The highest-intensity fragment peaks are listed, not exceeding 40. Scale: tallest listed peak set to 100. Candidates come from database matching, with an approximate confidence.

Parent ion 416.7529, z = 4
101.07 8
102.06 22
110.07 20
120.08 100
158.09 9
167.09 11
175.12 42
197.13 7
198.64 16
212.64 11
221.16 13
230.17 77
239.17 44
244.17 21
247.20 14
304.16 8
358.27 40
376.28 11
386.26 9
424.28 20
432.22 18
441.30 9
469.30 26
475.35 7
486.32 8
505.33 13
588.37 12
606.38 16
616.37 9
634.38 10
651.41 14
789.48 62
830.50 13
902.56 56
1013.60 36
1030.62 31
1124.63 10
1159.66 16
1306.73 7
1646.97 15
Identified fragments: [(175.12, "y(1)"), (304.16, "y(2)"), (432.22, "y(3)"), (789.48, "y(4)"), (902.56, "y(5)"), (1030.62, "y(6)"), (1159.66, "y(7)"), (1306.73, "y(8)"), (358.27, "b(1)"), (505.33, "b(2)"), (634.38, "b(3)"), (158.09, "y(1)-NH3"), (1013.60, "y(6)-NH3"), (244.17, "b(2)-H2O++"), (616.37, "b(3)-H2O"), (606.38, "a(3)"), (486.32, "internal-K[TMT6plex]Q"), (101.07, "Q immonium"), (102.06, "E immonium"), (120.08, "F immonium"), (230.17, "cleaved tag")]
Top hit: [TMT6plex]-KFEQLK[TMT6plex]QER - 99%
Modifications: a TMT 6/10/11-plex tag on the N-terminus and a TMT 6/10/11-plex tag on K6
Chemical formula: C69[13C]8H128N18[15N]2O20
Calculated monoisotopic mass: 1662.9823 Da
Mass error: +0.1 ppm
Share of listed intensity explained: 68%
Cleavages seen: 8 of 8
Observed mass: 1662.982 Da
Order not fixed by the main ion series: none

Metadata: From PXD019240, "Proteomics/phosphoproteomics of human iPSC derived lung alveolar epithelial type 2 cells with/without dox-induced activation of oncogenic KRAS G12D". This sample is of Homo sapiens origin. Sample conditions: strain: iPSC line with NKX2-1 GFP and SFTPC tdTomato reporters; material: iPSC-derived alveolar epithelial type 2 cells; genotype: doxycycline-inducible KRAS G12D in AAVS1; extract: whole proteome; tmt mix: doxycycline vs vehicle. Digestion was done with trypsin. MS used: Q Exactive HF-X. Where isotope peaks gave a fragment's charge, it was converted to its singly charged m/z.